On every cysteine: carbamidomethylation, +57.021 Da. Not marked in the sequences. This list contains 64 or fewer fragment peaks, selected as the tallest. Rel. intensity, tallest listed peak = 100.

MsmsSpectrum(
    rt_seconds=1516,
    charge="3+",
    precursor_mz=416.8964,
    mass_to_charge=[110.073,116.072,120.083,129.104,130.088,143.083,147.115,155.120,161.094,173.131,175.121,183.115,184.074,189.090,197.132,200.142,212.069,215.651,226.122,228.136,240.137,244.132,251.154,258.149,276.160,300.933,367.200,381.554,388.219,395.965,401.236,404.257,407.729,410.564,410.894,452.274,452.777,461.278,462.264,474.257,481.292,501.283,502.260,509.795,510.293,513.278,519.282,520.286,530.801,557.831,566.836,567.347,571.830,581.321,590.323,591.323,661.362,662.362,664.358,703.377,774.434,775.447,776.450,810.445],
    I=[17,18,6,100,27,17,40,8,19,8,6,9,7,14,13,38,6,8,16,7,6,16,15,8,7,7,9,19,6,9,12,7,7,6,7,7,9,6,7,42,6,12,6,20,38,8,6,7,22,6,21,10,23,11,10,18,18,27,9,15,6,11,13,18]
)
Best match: STLHGYKDTVK, probability 0.99
Cleavages seen: 6 of 10 | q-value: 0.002 | Source protein: YtxH domain-containing protein (RAK27_12110, A0AAW9JV24) | Protein positions: 101-111 | Residues whose order the peaks leave open: G5-K7, D8-V10
Peak annotations:
110.073 imm H
129.104 y1-18
130.088 y1-17
147.115 y1
161.094 a2
189.090 b2
410.894 precursor-18^3
462.264 y4
474.257 y8^2
530.801 y9^2
581.321 y10^2
810.445 y7
Likely also present: NLDKIAADKEK (3+), giving b2 228.136, y2 276.160, y3 404.257, y4 519.282, y5 590.323, y6 661.362

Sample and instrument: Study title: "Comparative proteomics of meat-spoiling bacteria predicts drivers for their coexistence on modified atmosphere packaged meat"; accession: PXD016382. Experimental condition: material: bacterial cells; medium: meat simulation medium; time: exponential growth phase. The proteins were cleaved with trypsin. Instrument: Q Exactive HF-X; fragmentation: HCD.